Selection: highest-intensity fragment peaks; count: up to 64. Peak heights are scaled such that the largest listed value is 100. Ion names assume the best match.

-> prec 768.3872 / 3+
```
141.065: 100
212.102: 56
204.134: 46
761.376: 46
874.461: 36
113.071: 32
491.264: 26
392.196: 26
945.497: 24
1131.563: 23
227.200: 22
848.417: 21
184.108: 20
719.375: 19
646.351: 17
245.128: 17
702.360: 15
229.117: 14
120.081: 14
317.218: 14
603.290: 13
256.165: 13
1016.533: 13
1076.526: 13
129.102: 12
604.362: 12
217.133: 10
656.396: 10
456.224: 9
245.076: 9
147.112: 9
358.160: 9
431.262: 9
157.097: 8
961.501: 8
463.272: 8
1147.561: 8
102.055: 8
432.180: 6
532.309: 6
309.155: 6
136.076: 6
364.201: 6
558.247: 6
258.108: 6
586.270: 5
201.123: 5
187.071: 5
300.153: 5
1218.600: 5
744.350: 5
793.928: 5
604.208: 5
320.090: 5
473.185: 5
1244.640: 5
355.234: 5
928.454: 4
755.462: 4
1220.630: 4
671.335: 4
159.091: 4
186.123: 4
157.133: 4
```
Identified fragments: 147.112 is y1 +K | 204.134 is y2 +G | 317.218 is y3 +I | 431.262 is y4 +N | 532.309 is y5 +T | 646.351 is y6 +N | 761.376 is y7 +D | 874.461 is y8 +L | 945.497 is y9 +A | 1016.533 is y10 +A | 1131.563 is y11 +D | 1244.640 is y12 +I | 141.065 is b1 +[Carbamyl]-P | 212.102 is b2 +A | 309.155 is b3 +P | 456.224 is b4 +F | 603.290 is b5 +F | 702.360 is b6 +V | 129.102 is y1-H2O | 186.123 is y2-H2O | 744.350 is y7-NH3 | 113.071 is a1 | 184.108 is a2 | 187.071 is int. DA | 201.123 is int. LD-CO | 217.133 is int. PF-CO | 229.117 is int. LD | 245.076 is int. DE | 245.128 is int. PF | 256.165 is int. AAL | 258.108 is int. DAA | 300.153 is int. IDA | 358.160 is int. LDE | 392.196 is int. PFF | 473.185 is int. DEID | 491.264 is int. PFFV | 719.375 is int. PFFVLD | 102.055 is imm(E) | 120.081 is imm(F)
Hits:
* [Carbamyl]-PAPFFVLDEIDAALDNTNIGK | 0.99
Mods: carbamylation on the N-terminus; Calculated mass: 2302.1481 Da; Share of listed intensity explained: 79%; Bond coverage: 18 of 20; Measured neutral mass: 2302.140 Da; Residues the ladder does not order: L7-E9

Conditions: Material from Homo sapiens was analysed. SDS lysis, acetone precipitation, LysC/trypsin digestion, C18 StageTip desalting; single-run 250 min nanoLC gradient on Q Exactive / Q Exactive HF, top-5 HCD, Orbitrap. The sample: material: cell line; strain: 59M. The digest was prepared with trypsin. The experiment used HCD for fragmentation.